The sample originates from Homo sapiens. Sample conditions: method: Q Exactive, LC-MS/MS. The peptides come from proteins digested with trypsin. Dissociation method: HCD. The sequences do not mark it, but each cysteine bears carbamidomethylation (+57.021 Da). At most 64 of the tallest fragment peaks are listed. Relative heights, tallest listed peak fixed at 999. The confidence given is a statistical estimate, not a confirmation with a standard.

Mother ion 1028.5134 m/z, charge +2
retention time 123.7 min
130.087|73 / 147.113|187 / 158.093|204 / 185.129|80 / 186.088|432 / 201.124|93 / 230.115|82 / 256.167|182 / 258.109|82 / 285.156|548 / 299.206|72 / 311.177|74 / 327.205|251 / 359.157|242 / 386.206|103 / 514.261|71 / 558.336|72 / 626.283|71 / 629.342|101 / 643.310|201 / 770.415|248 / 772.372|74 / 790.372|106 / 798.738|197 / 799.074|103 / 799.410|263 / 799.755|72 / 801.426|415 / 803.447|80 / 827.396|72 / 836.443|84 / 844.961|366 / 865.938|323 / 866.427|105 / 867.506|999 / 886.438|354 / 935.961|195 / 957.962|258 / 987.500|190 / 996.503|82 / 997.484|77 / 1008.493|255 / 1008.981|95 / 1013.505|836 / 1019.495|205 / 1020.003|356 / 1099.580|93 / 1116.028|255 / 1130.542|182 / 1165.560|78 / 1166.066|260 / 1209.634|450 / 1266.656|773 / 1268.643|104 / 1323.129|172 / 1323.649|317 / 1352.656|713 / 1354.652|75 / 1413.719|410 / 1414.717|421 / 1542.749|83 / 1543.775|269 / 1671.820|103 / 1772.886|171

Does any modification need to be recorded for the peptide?
No reportable modification.

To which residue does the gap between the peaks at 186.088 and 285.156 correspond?
Taking the difference yields 99.068, in agreement with valine (V), residue mass 99.068.

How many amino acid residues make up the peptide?
The peptide has 18 residues.

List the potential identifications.
NAVTQEFGPVPDTARYYK, 99%

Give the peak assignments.
130.087 (y1-17), 147.113 (y1), 158.093 (a2), 186.088 (b2), 201.124 (int VT), 230.115 (int TQ), 258.109 (int QE), 285.156 (b3), 359.157 (int TQE), 386.206 (b4), 514.261 (b5), 626.283 (b6-17), 629.342 (y4), 643.310 (b6), 772.372 (b7-18), 790.372 (b7), 801.426 (y6), 827.396 (y14-17^2), 886.438 (y15^2), 935.961 (y16^2), 1013.505 (y8), 1019.495 (parent-18^2), 1020.003 (parent-17^2), 1209.634 (y10), 1266.656 (y11), 1413.719 (y12), 1414.717 (y12+i), 1542.749 (y13)

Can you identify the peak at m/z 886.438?
The signal at m/z 886.438 is annotated y15^2: the last 15 residues (TQEFGPVPDTARYYK), charge 2+.